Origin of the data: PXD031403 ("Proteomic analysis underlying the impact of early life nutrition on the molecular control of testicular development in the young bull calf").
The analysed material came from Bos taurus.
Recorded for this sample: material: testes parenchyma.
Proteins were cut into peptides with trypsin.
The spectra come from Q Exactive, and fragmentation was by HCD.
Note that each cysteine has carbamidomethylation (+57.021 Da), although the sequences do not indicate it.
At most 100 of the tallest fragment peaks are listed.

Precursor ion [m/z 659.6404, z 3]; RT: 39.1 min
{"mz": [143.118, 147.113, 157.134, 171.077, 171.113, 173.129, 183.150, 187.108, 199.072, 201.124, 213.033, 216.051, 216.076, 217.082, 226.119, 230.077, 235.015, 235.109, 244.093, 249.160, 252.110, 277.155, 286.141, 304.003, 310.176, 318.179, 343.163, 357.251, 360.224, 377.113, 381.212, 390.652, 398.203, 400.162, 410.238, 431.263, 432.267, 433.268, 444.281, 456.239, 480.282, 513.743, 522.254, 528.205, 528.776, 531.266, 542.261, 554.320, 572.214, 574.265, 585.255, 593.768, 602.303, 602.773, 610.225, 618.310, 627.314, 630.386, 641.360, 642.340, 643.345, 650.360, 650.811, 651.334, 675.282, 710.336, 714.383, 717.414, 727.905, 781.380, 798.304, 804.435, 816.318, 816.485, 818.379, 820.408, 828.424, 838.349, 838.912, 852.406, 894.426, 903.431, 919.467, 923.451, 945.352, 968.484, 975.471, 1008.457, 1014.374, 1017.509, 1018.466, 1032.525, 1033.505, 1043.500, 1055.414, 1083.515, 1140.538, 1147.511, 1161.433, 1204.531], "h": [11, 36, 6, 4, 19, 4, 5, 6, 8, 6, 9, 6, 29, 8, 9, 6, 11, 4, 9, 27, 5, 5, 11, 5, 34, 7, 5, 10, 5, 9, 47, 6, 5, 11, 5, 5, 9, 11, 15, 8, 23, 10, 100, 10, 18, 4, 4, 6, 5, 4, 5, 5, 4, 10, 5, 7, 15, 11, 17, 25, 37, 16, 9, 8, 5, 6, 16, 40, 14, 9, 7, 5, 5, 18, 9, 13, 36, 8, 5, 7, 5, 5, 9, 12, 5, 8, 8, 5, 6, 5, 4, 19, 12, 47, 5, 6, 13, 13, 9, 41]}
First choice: NHSDSSTSESEVSSVSPIK
Assignment confidence: 90%
PTMs: none | Precursor error: +1.2 ppm | Explained intensity: 15% | Bonds covered: 9 of 18 | Protein: Protein phosphatase 4 regulatory subunit 2 (PPP4R2, F1N3Z8) | Location: 244-262 | Species: Bos taurus | Observed mass: 1975.899 Da | Order not shown by the fragments: N1-H2, S3-S8, S10-E11, S14-V15, P17-I18
Ion assignments:
mz,ion
147.113,y1
252.110,b2
357.251,y3
444.281,y4
572.214,b11-18^2+
610.225,b6-18
630.386,y6
710.336,y14-17^2+
717.414,y7
798.304,b8-18
816.318,b8
816.485,y8
945.352,b9
1014.374,b10-18
1161.433,b11